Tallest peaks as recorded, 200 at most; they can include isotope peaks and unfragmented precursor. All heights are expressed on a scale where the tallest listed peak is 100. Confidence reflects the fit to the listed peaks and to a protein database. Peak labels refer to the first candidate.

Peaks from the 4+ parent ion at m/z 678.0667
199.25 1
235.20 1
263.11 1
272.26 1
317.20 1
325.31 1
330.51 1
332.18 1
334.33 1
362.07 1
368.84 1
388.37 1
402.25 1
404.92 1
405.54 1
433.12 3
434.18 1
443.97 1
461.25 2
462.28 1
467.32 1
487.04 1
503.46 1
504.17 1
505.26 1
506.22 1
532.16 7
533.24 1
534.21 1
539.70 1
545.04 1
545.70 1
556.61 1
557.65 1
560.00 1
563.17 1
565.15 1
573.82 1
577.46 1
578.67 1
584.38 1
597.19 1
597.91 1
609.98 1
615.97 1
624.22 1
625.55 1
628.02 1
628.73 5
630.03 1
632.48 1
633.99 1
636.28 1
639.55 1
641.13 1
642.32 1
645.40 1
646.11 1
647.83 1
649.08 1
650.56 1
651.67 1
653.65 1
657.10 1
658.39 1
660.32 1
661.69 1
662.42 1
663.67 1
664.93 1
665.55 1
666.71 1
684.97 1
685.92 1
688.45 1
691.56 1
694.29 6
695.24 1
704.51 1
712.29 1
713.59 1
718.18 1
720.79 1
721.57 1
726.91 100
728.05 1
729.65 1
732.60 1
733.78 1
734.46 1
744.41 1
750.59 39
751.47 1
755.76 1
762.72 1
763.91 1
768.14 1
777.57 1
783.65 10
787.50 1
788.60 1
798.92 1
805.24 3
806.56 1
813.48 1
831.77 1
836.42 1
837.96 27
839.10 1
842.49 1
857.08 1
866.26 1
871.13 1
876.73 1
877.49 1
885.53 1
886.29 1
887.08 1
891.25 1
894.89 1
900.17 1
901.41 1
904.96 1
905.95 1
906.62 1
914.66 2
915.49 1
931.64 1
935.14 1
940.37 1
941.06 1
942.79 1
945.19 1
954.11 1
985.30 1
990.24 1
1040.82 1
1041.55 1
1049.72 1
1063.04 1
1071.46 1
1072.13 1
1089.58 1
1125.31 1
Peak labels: 726.91 y19 3+; 750.59 y20 3+; 783.65 y21 3+; 837.96 y22 3+; 532.16 b5; 805.24 y22-H3PO4 3+; 433.12 a4; 533.24 b5 isotope
Candidates, best first:
#1 VVYVAPPRPPS[Phospho]PVREGSEEGSS[Phospho]PR | uncertain
#2 VVYVAPPRPPS[Phospho]PVREGSEEGS[Phospho]SPR | outside chance
#3 VVYVAPPRPPSPVREGS[Phospho]EEGSS[Phospho]PR | outside chance
#4 VVYVAPPRPPSPVREGSEEGS[Phospho]S[Phospho]PR | outside chance
These differ only in where the modification sits.
Protein's organism: Arabidopsis thaliana
Neutral mass: 2708.238 Da

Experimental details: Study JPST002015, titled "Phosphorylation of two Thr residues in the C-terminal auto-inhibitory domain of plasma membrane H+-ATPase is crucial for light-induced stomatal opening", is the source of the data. The sample was prepared from Arabidopsis thaliana. The digesting enzyme was trypsin. Tandem mass spectra were obtained on LTQ Orbitrap. Fragment masses are of low resolution, good to about 0.5 m/z.